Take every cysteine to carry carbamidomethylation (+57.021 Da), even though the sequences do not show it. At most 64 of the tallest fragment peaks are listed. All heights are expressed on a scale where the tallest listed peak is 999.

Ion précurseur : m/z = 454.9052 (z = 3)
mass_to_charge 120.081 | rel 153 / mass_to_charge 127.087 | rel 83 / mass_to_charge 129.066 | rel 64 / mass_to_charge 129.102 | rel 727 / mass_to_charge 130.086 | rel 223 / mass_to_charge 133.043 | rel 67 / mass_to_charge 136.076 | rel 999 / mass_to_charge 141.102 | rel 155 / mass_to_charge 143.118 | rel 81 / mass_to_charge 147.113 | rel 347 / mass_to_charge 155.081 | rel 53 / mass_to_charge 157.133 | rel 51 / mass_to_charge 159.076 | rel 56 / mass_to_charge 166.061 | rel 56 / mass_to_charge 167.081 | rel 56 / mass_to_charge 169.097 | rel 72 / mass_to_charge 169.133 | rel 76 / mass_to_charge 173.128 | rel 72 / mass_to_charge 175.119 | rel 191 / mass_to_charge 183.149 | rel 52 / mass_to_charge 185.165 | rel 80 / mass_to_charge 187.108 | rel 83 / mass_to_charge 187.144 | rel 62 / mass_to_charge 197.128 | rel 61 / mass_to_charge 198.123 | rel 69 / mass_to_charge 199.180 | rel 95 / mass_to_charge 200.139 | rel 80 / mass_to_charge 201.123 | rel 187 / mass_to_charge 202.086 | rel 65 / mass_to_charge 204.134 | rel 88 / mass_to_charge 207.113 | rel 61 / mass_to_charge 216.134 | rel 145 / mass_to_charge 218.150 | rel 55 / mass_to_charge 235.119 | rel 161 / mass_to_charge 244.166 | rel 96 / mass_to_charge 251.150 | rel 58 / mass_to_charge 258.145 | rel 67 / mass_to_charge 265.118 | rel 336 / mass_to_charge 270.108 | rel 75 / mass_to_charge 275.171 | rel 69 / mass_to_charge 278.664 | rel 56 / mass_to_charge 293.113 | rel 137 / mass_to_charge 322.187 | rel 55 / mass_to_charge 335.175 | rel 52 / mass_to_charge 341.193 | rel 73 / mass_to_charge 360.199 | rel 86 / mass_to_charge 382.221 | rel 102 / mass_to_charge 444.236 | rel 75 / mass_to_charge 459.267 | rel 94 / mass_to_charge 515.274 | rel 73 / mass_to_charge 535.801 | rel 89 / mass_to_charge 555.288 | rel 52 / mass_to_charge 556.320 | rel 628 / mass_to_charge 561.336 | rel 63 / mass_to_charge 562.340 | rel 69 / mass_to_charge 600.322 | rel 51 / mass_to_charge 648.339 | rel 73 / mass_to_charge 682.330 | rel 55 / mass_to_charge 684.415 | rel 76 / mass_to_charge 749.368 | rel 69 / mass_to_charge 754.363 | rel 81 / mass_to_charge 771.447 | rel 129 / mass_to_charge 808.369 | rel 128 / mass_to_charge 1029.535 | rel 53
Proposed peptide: YEADLSKPVGQR (0.99)
Modified residues: none; Explained intensity: 36%; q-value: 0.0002; Measured neutral mass: 1361.694 Da; Residues the ladder does not order: A3-L5, G10-Q11
Fragment annotation: 136.076: Imm-Y, 175.119: y1, 265.118: a2, 278.664: y5^2, 293.113: b2, 360.199: y3, 459.267: y4, 535.801: y10^2, 556.320: y5, 600.322: y11^2, 684.415: y6, 771.447: y7

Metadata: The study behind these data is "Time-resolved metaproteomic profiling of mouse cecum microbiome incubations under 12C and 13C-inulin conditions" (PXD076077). Digestion: trypsin. Fragmentation was carried out by HCD, with Orbitrap Fusion as the instrument.